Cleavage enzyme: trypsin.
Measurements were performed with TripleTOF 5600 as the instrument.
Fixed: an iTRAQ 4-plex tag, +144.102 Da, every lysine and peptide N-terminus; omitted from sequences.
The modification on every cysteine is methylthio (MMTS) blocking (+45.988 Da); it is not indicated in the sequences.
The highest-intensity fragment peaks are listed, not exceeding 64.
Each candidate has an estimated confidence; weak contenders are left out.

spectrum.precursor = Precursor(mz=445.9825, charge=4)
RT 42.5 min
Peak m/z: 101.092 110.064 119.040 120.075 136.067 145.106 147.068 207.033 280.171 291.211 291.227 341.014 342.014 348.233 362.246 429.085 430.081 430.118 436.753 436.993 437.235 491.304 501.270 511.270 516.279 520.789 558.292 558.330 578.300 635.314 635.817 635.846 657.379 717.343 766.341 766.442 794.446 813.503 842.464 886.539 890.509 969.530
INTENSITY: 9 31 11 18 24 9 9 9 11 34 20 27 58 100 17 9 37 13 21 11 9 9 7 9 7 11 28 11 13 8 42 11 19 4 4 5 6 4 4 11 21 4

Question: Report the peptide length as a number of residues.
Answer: It contains 13 residues.

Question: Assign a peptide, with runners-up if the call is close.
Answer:
1. EGLNVHFVDDYGK	0.99

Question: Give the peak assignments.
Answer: 291.21: y1, 348.23: y2, 520.79: b8^2, 558.29: b4, 578.30: b9^2, 635.82: b10^2, 657.38: b5, 717.34: b11^2